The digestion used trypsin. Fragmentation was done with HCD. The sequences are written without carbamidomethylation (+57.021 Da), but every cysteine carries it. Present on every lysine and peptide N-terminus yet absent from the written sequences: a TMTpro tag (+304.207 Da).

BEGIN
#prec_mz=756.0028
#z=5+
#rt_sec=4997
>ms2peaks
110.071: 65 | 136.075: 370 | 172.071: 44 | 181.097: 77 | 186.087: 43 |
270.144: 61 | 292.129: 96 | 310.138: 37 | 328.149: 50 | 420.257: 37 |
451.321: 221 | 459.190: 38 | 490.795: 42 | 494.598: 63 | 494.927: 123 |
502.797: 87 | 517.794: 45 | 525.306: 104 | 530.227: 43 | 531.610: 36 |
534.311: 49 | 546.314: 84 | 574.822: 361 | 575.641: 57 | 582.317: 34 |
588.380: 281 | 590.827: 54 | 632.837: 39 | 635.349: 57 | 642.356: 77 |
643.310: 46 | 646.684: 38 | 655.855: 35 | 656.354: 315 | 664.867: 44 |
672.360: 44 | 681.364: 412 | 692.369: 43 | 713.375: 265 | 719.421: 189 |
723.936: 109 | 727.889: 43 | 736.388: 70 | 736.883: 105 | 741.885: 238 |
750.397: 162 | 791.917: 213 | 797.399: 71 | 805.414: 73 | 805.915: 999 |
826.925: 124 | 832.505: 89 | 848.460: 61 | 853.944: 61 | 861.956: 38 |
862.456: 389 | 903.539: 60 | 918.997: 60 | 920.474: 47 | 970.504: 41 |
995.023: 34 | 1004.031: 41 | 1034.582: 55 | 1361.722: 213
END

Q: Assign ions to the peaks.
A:
- 451.321: y(1) +K
- 588.380: y(2) +H
- 719.421: y(3) +M
- 832.505: y(4) +L
- 903.539: y(5) +A
- 1034.582: y(6) +M
- 517.794: y(6)^2
- 582.317: y(7)^2 +E
- 632.837: y(8)^2 +T
- 1361.722: y(9) +P
- 681.364: y(9)^2
- 826.925: y(11)^2 +YQ
- 970.504: y(14)^2 +TSV
- 502.797: b(6)^2
- 546.314: b(7)^2 +S
- 574.822: b(8)^2 +G
- 656.354: b(9)^2 +Y
- 713.375: b(10)^2 +N
- 741.885: b(11)^2 +G
- 805.915: b(12)^2 +Q
- 862.456: b(13)^2 +L
- 918.997: b(14)^2 +L
- 672.360: y(9)-H2O^2
- 736.388: y(10)-H2O^2
- 736.883: y(10)-NH3^2
- 797.399: b(12)-NH3^2
- 853.944: b(13)-NH3^2
- 1004.031: b(16)-H2O^2
- 172.071: internal NG
- 186.087: internal GQ
- 292.129: internal YQ
- 310.138: internal PTE-H2O
- 328.149: internal PTE
- 459.190: internal PTEM
- 530.227: internal PTEMA
- 643.310: internal PTEMAL
- 110.071: immonium H
- 136.075: immonium Y

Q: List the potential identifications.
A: RPVSPYSGYNGQLLTSVYQPTEMALMHK
Posterior probability: 99%

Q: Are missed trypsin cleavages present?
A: The peptide contains none.